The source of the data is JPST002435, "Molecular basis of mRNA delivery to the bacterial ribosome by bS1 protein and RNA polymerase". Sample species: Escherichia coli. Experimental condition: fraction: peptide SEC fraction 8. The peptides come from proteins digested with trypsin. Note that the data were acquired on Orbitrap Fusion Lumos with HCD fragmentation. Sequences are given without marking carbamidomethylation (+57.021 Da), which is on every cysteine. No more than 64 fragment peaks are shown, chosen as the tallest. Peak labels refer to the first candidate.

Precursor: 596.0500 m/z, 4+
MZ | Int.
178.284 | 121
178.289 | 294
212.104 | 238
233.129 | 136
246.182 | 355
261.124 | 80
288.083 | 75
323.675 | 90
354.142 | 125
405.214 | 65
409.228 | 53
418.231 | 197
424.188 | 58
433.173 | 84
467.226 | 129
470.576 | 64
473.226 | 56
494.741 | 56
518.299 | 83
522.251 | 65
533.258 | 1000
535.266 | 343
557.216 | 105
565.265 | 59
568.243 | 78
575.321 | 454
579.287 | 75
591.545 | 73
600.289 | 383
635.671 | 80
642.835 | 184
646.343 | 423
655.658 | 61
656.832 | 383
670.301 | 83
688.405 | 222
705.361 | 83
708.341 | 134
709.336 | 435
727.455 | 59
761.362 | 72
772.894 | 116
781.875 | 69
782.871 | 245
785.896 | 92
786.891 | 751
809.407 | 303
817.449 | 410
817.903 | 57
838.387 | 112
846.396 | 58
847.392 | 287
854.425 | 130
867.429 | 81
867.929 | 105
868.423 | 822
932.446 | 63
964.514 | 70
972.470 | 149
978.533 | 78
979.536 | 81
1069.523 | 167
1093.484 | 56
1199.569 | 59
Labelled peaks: none
Proposed sequence: unknown
Measured neutral mass: 2380.171 Da